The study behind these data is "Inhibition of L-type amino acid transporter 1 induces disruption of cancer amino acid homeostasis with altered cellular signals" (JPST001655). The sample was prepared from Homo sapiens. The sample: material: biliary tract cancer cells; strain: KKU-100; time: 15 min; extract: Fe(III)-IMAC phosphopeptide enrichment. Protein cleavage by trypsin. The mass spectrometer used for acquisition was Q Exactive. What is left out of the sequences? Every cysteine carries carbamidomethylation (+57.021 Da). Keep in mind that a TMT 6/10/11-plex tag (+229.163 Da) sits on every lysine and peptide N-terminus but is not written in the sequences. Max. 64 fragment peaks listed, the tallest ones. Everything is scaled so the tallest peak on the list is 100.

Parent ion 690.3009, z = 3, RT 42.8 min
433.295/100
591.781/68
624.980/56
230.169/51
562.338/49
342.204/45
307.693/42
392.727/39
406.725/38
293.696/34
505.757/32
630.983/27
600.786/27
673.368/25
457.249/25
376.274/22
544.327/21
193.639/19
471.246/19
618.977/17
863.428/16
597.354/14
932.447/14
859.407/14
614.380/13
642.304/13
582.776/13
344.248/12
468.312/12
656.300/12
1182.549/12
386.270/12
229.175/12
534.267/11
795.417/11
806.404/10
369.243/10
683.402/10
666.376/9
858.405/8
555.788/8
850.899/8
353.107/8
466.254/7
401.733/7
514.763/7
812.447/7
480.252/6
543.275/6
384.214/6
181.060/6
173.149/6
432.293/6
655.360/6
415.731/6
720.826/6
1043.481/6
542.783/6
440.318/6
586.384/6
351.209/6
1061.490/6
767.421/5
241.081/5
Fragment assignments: 193.64 [b1 2+], 230.17 [whole tag], 307.69 [b3 2+], 342.20 [b4-H3PO4 2+], 376.27 [y1], 386.27 [b1], 406.73 [b5-H3PO4 2+], 433.30 [y2], 468.31 [b2-NH3], 471.25 [b6-H3PO4 2+], 544.33 [y3-H2O], 562.34 [y3], 586.38 [a3], 597.35 [b3-NH3], 614.38 [b3], 673.37 [y4-H2O], 683.40 [b4-H3PO4], 806.40 [y5], 812.45 [b5-H3PO4], 863.43 [y6], 932.45 [y7-H3PO4], 1061.49 [y8-H3PO4]
Possible peptides:
1. RVES[Phospho]EES[Phospho]GDEEGK: firm, 99%
Modifications: phosphorylation on S4 and phosphorylation on S7 | Mass error: +0.2 ppm | Backbone bonds with an ion: 7 of 12 | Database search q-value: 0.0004 | Protein: Protein phosphatase 1 regulatory subunit 7 (PPP1R7, Q15435)